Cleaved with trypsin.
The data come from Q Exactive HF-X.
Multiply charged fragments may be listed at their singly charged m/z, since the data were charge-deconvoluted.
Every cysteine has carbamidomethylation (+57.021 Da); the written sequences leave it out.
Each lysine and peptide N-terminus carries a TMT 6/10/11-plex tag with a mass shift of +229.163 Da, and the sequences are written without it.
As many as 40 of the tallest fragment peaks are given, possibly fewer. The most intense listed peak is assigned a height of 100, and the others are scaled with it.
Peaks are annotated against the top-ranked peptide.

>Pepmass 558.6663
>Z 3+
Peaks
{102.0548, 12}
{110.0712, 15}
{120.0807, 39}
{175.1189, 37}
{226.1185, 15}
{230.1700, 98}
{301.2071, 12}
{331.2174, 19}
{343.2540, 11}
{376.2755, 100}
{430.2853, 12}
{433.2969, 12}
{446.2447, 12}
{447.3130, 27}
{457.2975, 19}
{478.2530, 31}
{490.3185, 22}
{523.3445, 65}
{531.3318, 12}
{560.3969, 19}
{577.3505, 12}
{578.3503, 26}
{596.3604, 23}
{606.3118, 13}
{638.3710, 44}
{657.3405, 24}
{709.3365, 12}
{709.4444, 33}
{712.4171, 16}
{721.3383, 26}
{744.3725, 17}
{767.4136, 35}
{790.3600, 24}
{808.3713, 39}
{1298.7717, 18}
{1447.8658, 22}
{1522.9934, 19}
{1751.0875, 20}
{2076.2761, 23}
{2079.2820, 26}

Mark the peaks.
376.28 is y1 +K | 433.30 is y2 +G | 490.32 is y3 +G | 577.35 is y4 +S | 301.21 is b1 +A | 596.36 is b4 +PPT | 709.44 is b5 +L | 578.35 is b4-H2O | 230.17 is whole tag

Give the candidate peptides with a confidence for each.
APPTLLSTSSGGK
Estimated probability: 99%
Next best: none close